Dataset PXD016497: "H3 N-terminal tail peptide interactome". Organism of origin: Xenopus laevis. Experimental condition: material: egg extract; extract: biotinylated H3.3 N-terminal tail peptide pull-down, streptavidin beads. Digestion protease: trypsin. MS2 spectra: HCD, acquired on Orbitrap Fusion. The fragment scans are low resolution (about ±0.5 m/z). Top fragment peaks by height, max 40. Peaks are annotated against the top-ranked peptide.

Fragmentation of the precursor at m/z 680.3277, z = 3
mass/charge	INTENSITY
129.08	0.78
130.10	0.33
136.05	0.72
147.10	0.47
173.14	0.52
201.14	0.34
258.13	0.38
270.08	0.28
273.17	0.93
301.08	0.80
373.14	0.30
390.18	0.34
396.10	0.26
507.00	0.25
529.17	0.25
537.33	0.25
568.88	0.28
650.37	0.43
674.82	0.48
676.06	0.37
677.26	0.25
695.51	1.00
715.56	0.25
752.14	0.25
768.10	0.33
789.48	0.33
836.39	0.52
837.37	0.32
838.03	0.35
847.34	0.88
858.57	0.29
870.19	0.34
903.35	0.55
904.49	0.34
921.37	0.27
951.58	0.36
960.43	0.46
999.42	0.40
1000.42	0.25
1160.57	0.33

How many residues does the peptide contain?
Residue count: 16.

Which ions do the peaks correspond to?
147.10  y1 +K
390.18  y3 +NE
537.33  y4 +F
650.37  y5 +L
836.39  y7 +AD
999.42  y8 +Y
568.88  y9^2+ +H
870.19  y14^2+
951.58  y15^2+ +Y
301.08  b2 +HY
529.17  b4 +LD
789.48  b6 +FI
903.35  b7 +N
695.51  b11^2+
752.14  b12^2+ +L
129.08  y1-H2O
273.17  a2
396.10  b3-H2O or b9-H2O^3+
136.05  Y immonium
837.37  y7 M+1
904.49  b7 M+1
1000.42  y8 M+1

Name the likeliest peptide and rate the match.
HYLDFINHYADLFNEK, firm